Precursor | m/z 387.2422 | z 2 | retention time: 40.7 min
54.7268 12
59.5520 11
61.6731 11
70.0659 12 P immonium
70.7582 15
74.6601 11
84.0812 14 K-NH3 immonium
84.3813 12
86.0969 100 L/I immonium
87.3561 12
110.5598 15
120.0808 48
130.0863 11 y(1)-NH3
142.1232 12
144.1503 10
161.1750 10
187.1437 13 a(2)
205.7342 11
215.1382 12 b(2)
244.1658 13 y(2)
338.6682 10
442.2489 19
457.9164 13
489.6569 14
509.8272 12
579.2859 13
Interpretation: LTLTTPK (prob. 85%); else anything else (prob. 15%)
PTMs: none; Elemental formula: C35H64N8O11; Precursor mass error: +0.5 ppm; Explained intensity: 39%; Bond coverage: 2 of 6; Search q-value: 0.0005; Protein: Non-selective voltage-gated ion channel VDAC2 (VDAC2, A0A671WLX8); Position in protein: 60-66; Species: Sparus aurata; Neutral mass: 772.470 Da; Residues the ladder does not order: L1-T2, L3-T5, P6-K7

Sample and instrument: The sample originates from Sparus aurata. Sample conditions: material: liver; trial: net handling; time: 45 days. Proteolytic enzyme: trypsin. Source instrument: Q Exactive.